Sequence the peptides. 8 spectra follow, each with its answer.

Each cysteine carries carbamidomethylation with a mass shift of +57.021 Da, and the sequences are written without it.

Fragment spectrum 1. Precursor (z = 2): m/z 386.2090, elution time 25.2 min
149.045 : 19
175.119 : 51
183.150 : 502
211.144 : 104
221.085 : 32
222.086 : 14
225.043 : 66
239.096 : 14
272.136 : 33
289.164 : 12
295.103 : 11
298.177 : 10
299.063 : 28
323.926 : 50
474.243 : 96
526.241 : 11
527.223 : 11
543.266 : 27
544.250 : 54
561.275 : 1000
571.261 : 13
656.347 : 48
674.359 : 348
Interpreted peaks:
175.119 → y1
183.150 → a2
211.144 → b2
272.136 → y2-NH3
289.164 → y2
298.177 → b3
474.243 → y4
543.266 → y5-H2O
544.250 → y5-NH3
561.275 → y5
656.347 → y6-H2O
674.359 → y6
Rank 1: PLSGQNR (prob. 0.99)
Precursor mass error: -0.1 ppm; Share of listed intensity explained: 89%

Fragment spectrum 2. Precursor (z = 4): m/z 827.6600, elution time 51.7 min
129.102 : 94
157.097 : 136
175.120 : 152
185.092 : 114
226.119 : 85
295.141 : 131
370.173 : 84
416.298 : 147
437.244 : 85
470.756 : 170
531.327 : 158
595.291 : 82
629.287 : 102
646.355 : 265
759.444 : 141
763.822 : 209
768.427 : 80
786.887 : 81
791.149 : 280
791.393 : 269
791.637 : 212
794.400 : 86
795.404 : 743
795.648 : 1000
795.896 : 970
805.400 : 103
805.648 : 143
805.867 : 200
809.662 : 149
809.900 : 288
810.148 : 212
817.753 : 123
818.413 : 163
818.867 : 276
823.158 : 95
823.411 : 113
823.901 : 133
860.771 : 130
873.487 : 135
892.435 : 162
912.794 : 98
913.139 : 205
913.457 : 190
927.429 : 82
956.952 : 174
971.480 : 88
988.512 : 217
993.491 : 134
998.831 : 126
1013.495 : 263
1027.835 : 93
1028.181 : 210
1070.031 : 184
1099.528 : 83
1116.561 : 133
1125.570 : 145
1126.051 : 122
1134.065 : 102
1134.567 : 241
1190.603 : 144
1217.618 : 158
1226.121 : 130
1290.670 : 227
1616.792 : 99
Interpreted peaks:
175.120 → y1
226.119 → b3
295.141 → b4-H2O
370.173 → b5
416.298 → y3
437.244 → y7++
531.327 → y4
595.291 → y15+++
646.355 → y5
759.444 → y6
795.648 → y29++++
795.896 → y29++++ isotope
809.900 → y30++++
810.148 → y30++++ isotope
817.753 → y21+++
823.158 → p-H2O++++
823.411 → p-NH3++++
823.901 → y14++
860.771 → y22+++
873.487 → y7
892.435 → y15++
912.794 → y24+++
956.952 → y16++
971.480 → y8-NH3
988.512 → y8
1013.495 → y17++
1028.181 → y28+++
1070.031 → y18++
1099.528 → y9-NH3
1116.561 → y9
1125.570 → y19-NH3++
1134.065 → y19++
1134.567 → y19++ isotope
1190.603 → y20++
1217.618 → y10
1226.121 → y21++
1290.670 → y22++
Rank 1: AGPSGSN(+0.98)GVEALQLLEHEQATTQDNLDDKLR (prob. 0.95)
Precursor mass error: +4.4 ppm; Share of listed intensity explained: 61%

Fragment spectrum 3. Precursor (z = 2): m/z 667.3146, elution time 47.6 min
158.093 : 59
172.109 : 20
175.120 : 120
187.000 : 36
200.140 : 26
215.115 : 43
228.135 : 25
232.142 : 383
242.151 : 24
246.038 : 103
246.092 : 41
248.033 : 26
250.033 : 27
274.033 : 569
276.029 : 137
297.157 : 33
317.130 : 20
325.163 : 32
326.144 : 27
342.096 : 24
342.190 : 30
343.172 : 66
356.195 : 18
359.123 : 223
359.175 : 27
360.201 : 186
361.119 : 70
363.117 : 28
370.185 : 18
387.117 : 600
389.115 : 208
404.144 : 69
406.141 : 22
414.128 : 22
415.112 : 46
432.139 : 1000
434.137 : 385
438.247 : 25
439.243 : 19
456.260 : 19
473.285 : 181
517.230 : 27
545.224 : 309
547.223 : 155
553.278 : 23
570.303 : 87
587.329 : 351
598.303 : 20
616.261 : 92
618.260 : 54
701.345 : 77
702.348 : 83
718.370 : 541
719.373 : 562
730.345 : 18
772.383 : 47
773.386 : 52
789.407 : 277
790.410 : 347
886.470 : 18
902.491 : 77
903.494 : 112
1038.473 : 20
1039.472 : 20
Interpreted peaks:
158.093 → y1-NH3
175.120 → y1
215.115 → y2-NH3
232.142 → y2
317.130 → AMN internal
342.190 → y3-H2O
343.172 → y3-NH3
356.195 → NLQ internal
359.175 → MNL internal
360.201 → y3
456.260 → y4-NH3
473.285 → y4
570.303 → y5-NH3
587.329 → y5
701.345 → y6-NH3
718.370 → y6
772.383 → y7-NH3
789.407 → y7
902.491 → y8
Rank 1: (+43.01)-N(+0.98)LCLAMNLQGR (prob. 0.85)
Precursor mass error: -9.9 ppm; Share of listed intensity explained: 31%

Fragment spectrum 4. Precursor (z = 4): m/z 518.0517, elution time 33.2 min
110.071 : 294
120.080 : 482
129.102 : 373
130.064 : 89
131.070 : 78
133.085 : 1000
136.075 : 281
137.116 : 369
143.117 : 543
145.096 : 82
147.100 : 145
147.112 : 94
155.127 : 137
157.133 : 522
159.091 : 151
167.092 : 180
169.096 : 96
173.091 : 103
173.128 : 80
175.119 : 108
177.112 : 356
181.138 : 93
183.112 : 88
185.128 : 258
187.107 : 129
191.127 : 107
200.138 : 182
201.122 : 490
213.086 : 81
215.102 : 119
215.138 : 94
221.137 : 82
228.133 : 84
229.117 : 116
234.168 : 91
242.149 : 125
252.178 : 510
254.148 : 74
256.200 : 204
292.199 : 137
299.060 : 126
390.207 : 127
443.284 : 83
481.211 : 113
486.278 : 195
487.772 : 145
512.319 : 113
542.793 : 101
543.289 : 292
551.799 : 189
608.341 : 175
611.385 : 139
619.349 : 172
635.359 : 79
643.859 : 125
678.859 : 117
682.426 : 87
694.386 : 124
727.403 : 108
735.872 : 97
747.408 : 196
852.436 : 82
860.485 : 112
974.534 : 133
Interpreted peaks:
157.133 → a2
175.119 → y1
185.128 → b2
390.207 → y3
487.772 → y8++
512.319 → b5
542.793 → y9-H2O++
543.289 → y9-NH3++
551.799 → y9++
608.341 → y10++
611.385 → b6
619.349 → y5
643.859 → y11++
682.426 → b7
694.386 → y12++
747.408 → y6
860.485 → y7
974.534 → y8
Rank 1: ALAKQVATALQNLQTKTNR (prob. 0.99)
Precursor mass error: +1.2 ppm; Share of listed intensity explained: 26%

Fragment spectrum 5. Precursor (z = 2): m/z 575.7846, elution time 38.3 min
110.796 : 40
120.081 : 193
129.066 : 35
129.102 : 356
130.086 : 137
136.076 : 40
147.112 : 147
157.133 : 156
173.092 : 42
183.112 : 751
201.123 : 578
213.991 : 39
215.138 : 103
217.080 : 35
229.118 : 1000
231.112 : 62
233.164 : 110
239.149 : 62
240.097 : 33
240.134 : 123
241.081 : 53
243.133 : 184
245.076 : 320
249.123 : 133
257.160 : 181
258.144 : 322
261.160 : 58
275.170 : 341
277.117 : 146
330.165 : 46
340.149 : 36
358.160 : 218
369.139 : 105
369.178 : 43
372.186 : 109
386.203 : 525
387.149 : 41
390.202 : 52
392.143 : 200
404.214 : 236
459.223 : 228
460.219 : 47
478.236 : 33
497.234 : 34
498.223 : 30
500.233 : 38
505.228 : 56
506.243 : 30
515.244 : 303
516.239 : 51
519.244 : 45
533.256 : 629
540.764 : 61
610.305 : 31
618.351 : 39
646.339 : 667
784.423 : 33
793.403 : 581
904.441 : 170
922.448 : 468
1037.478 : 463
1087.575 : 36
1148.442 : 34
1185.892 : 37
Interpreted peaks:
120.081 → imm F
129.102 → y1-H2O
130.086 → y1-NH3
147.112 → y1
201.123 → a2
215.138 → IE-CO internal
217.080 → DE-CO internal
229.118 → b2
233.164 → FI-CO internal
243.133 → IE internal
245.076 → DE internal
249.123 → EF-CO internal
257.160 → y2-H2O
258.144 → y2-NH3
261.160 → FI internal
275.170 → y2
277.117 → EF internal
330.165 → a3
340.149 → b3-H2O
358.160 → b3
369.139 → EEQ-H2O internal
386.203 → y3-H2O
387.149 → EEQ internal
390.202 → EFI internal
392.143 → DEF internal
404.214 → y3
500.233 → IEEQ internal
505.228 → b4
515.244 → y4-H2O
519.244 → y8++
533.256 → y4
646.339 → y5
793.403 → y6
904.441 → y7-H2O
922.448 → y7
1037.478 → y8
Rank 1: LDEFIEEQK (prob. 0.99)
Precursor mass error: -0.6 ppm; Share of listed intensity explained: 80%

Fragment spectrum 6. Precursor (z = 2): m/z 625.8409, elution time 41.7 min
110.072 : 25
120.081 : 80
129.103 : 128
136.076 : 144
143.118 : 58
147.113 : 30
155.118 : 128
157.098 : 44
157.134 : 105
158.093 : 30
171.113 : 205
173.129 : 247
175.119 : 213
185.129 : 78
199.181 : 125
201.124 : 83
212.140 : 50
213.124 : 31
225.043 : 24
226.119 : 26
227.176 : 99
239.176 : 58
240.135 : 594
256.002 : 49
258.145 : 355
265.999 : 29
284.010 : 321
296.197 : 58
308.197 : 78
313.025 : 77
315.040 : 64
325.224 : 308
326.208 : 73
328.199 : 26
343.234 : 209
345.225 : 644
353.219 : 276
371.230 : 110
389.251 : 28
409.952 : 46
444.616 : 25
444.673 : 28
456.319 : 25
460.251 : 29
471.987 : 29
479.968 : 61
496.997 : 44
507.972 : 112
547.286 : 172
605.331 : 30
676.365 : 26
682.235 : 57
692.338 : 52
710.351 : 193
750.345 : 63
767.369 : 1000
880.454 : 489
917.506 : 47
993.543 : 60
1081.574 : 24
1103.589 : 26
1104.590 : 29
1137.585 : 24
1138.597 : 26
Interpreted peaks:
136.076 → imm Y
143.118 → a2
158.093 → y1-NH3
171.113 → b2
173.129 → SI-CO internal
175.119 → y1
199.181 → II-CO internal
201.124 → SI internal
227.176 → II internal
240.135 → b3-H2O
258.145 → b3
328.199 → y3-NH3
343.234 → a4
345.225 → y3
353.219 → b4-H2O
371.230 → b4
460.251 → y4
547.286 → y5
692.338 → y6-H2O
710.351 → y6
750.345 → y7-NH3
767.369 → y7
880.454 → y8
993.543 → y9
1137.585 → y11
1138.597 → y11 isotope
Rank 1: LGSIIGYSDGLR (prob. 0.99)
Precursor mass error: +0.5 ppm; Share of listed intensity explained: 69%

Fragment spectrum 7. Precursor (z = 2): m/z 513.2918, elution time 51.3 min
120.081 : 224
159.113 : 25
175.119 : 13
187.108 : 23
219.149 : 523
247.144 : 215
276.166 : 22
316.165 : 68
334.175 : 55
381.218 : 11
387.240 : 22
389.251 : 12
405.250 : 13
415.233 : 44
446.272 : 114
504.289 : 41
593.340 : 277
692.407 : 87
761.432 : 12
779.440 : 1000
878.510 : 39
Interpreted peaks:
120.081 → imm F
159.113 → VS-CO internal
175.119 → y1
187.108 → VS internal
219.149 → a2
247.144 → b2
276.166 → y2
316.165 → b3-H2O
334.175 → b3
381.218 → y7-H2O++
389.251 → y3
415.233 → b4-H2O
446.272 → y4
504.289 → p-H2O++
593.340 → y5
692.407 → y6
761.432 → y7-H2O
779.440 → y7
878.510 → y8
Rank 1: FVSVFGITR (prob. 0.99)
Precursor mass error: -1.5 ppm; Share of listed intensity explained: 99%

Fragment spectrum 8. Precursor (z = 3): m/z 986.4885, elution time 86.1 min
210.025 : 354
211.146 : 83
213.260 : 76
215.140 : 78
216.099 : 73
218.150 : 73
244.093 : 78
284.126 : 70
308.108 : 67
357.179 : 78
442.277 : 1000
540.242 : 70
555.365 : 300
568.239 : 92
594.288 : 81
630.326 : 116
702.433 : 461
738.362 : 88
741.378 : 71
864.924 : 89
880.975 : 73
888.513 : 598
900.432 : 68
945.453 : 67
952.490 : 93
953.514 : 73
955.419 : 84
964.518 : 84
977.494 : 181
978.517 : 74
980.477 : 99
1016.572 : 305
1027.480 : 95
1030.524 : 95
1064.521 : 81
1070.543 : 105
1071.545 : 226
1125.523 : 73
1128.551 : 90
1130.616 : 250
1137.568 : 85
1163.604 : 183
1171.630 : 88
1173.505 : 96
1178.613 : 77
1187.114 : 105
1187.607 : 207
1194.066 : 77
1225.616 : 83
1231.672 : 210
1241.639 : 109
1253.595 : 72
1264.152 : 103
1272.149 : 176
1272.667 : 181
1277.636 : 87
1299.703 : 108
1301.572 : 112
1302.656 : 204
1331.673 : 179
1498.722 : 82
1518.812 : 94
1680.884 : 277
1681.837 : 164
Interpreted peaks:
211.146 → IP internal
216.099 → NT internal
244.093 → NE internal
442.277 → y4
555.365 → y5
568.239 → b7-NH3
702.433 → y6
888.513 → y7
980.477 → p-H2O+++
1016.572 → y8
1071.545 → y18-NH3++
1128.551 → y19-H2O++
1130.616 → y9
1137.568 → y19++
1178.613 → y20-NH3++
1187.114 → y20++
1187.607 → y20++ isotope
1231.672 → y10
1272.149 → y22++
1277.636 → b13
Rank 1: GGGNEGIVDELHVYNTATNQWFIPAVR (prob. 0.90)
Precursor mass error: -1.0 ppm; Share of listed intensity explained: 49%

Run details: Sampled organism(s): Homo sapiens. Fragmentation type: HCD.